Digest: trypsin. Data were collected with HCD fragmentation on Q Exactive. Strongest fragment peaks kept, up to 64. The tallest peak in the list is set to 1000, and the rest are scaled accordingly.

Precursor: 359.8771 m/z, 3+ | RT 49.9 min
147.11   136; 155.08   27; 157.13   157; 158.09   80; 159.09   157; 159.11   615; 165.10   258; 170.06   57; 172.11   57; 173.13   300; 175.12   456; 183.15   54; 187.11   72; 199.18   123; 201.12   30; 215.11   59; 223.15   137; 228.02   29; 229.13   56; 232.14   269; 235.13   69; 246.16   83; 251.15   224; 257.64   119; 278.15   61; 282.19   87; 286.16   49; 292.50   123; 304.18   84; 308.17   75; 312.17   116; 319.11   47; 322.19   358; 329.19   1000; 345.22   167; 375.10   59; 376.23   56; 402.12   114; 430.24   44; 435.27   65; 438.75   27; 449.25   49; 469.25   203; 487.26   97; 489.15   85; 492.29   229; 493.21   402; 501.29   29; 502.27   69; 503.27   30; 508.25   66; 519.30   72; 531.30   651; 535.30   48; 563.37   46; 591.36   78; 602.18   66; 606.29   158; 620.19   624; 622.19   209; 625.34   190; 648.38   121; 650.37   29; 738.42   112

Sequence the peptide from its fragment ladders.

The precursor has m/z 359.8771 and charge 3+, which gives a neutral mass of 1076.609 Da.

In the y series, reading runs from the C-terminus and begins at water plus a proton (19.018):
y1 175.12: +156.10 = R
y2 232.14: +57.02 = G
y3 329.19: +97.05 = P
y4 430.24: +101.05 = T
y5 487.26: +57.02 = G
MH+ minus the last y ion: 590.36 = residues left unassigned

Beginning at a proton (1.007), read the b ions from the N-terminus:
b(n) 322.19: +321.18 = residues left unassigned
b(n) 435.27: +113.08 = L/I
b(n) 492.29: +57.02 = G
b(n) 591.36: +99.07 = V
b(n) 648.38: +57.02 = G

Putting the steps together: [321.18]LGVGTPGR. This is not a full sequence. Any L could be I.

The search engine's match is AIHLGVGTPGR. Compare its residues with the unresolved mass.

AIH accounts for the 321.18 gap (calc. 321.180).
Whole peptide: calculated 1076.609 Da, measured 1076.609.

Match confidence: high
Marked peaks: {"155.08": "PG internal", "157.13": "a2", "158.09": "y1-NH3", "165.10": "y3++", "175.12": "y1", "215.11": "y2-NH3", "223.15": "IH-CO internal", "232.14": "y2", "235.13": "y5-H2O++", "251.15": "IH internal", "304.18": "b3-H2O", "308.17": "HLG internal", "312.17": "y3-NH3", "322.19": "b3", "329.19": "y3", "430.24": "y4", "435.27": "b4", "469.25": "y5-H2O", "487.26": "y5", "492.29": "b5", "563.37": "a6", "591.36": "b6", "625.34": "y7-H2O", "648.38": "b7", "738.42": "y8-H2O"}